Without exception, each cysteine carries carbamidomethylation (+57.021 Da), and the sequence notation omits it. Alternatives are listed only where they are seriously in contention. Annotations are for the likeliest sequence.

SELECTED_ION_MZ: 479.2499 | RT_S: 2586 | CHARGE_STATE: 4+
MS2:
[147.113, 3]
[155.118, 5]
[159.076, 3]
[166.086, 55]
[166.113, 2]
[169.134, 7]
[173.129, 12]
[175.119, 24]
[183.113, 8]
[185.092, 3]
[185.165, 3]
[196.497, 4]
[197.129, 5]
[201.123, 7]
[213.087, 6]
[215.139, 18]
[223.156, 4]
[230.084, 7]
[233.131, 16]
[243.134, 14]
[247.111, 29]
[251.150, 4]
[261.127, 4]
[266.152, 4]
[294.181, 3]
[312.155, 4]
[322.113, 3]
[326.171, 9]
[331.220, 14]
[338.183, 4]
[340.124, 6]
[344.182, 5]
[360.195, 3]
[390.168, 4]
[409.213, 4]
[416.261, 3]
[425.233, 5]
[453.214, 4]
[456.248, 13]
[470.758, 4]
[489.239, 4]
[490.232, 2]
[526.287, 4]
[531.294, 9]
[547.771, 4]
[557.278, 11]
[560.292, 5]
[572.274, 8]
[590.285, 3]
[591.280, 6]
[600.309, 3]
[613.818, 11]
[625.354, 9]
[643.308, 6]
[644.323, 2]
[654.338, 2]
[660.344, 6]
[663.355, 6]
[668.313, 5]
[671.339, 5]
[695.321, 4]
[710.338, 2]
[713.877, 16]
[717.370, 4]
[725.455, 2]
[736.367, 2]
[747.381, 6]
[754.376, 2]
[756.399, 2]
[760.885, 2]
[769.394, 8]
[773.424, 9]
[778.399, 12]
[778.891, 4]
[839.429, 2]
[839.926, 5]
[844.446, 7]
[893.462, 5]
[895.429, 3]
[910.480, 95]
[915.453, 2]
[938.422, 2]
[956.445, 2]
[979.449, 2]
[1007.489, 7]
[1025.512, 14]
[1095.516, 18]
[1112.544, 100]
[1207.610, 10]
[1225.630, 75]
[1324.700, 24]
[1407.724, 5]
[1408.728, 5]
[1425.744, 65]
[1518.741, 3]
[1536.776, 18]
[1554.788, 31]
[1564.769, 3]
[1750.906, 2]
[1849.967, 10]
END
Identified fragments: 175.12 [y1], 331.22 [y2], 166.11 [y2++], 531.29 [y4], 266.15 [y4++], 660.34 [y5], 773.42 [y6], 910.48 [y7], 1025.51 [y8], 1112.54 [y9], 1225.63 [y10], 409.21 [y10+++], 1324.70 [y11], 1425.74 [y12], 1554.79 [y13], 247.11 [b2], 360.20 [b3], 489.24 [b4], 590.29 [b5], 756.40 [y6-NH3], 893.46 [y7-NH3], 1095.52 [y9-NH3], 547.77 [y9-H2O++], 1207.61 [y10-H2O], 654.34 [y11-NH3++], 1407.72 [y12-H2O], 1408.73 [y12-NH3], 1536.78 [y13-H2O], 1750.91 [y15-CH4SO], 183.11 [b2-CH4SO], 526.29 [b5-CH4SO], 572.27 [b5-H2O], 625.35 [b6-CH4SO], 671.34 [b6-H2O], 173.13 [int TV-CO], 201.12 [int TV], 215.14 [int IE-CO], 223.16 [int HI-CO], 233.13 [int M(+15.99)I-CO], 243.13 [int IE], 251.15 [int HI], 261.13 [int M(+15.99)I], 322.11 [int SDH-H2O], 326.17 [int IET-H2O], 340.12 [int SDH], 344.18 [int IET], 390.17 [int M(+15.99)IE]
Peptide matches:
#1 VM(+15.99)IETVISDHIEAERR: 0.99
Elemental formula: C80H136N24O28S
Calculated monoisotopic mass: 1912.9677 Da
Matched intensity: 70%
Backbone bonds with an ion: 13 of 15
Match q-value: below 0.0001
Protein's organism: Sordaria macrospora
Measured neutral mass: 1912.970 Da

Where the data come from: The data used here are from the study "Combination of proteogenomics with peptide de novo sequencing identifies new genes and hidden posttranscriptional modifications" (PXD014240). Organism of origin: Sordaria macrospora. Recorded for this sample: strain: R19027 (wild type); genotype: wild type; genome: PRJNA391581; material: mycelium; time: 7 days; medium: BMM liquid medium; method: trypsin digestion, pH 8. The digesting enzyme was trypsin.